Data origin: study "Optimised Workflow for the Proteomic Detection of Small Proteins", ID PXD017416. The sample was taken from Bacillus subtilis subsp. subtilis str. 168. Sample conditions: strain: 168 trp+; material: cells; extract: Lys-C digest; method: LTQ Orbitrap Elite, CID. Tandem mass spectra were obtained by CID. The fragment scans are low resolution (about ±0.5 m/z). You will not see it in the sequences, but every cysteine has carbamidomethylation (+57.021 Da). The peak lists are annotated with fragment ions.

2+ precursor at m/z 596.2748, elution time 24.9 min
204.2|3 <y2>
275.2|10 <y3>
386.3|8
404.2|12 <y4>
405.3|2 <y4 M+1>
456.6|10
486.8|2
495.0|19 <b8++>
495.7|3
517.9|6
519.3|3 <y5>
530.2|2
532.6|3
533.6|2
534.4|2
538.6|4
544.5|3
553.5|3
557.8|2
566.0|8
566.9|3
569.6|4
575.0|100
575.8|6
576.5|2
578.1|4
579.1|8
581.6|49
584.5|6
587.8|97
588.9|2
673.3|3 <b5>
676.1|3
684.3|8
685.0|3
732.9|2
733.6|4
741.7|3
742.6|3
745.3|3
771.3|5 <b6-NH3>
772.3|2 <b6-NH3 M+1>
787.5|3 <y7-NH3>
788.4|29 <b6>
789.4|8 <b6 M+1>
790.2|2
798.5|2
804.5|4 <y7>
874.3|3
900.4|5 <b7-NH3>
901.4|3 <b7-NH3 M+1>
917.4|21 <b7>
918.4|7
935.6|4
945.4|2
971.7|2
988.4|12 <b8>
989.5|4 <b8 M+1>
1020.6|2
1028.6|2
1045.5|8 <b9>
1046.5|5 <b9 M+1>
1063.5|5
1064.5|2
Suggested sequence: [Carbamyl]-NVMREDEAGK - 0.90
Mods: carbamylation on the N-terminus; Monoisotopic mass: 1190.5350 Da; Share of listed intensity explained: 28%; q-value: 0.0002; Source protein: Glutamyl-tRNA(Gln) amidotransferase subunit C (gatC, O06492); Position in protein: 61-70; Observed mass: 1190.535 Da